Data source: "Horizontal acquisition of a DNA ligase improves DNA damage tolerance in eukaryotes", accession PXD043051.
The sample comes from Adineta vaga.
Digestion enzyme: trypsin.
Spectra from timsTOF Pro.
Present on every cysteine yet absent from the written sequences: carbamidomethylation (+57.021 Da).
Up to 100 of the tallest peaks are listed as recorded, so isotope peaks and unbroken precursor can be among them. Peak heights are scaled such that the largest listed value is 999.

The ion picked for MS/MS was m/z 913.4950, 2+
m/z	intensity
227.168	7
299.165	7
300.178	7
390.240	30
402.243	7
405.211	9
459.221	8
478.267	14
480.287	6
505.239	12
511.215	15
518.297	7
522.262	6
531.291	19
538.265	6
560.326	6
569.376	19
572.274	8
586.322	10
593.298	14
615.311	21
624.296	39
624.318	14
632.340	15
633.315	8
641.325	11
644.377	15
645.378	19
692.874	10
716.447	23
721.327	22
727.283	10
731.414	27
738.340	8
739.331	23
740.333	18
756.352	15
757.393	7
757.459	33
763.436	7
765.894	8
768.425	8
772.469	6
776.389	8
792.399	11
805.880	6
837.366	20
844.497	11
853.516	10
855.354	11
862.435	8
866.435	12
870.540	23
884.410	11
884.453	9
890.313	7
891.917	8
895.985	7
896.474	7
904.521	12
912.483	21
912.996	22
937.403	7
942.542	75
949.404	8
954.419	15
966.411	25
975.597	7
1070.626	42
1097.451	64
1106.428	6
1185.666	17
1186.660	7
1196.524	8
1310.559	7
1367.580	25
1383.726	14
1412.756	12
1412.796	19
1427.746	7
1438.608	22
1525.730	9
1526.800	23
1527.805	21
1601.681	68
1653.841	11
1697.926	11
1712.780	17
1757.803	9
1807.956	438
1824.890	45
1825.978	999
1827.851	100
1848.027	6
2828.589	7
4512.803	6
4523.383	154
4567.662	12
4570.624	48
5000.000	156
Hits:
#1 QGLDNLDKPEFPLAIR, probability 90%
Explained intensity: 41%; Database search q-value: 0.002; Order not fixed by the main ion series: G2-D4, N5-L6, P9-E10, P12-R16
Peak identities:
511.22	b5-NH3
569.38	y5
624.30	b6-NH3
641.33	b6
716.45	y6
738.34	b7-H2O
739.33	b7-NH3
740.33	b7-NH3+i
756.35	b7
866.44	b8-H2O
884.45	b8
942.54	y8
1070.63	y9
1185.67	y10
1186.66	y10+i
1412.80	y12
1697.93	y15
1825.98	prec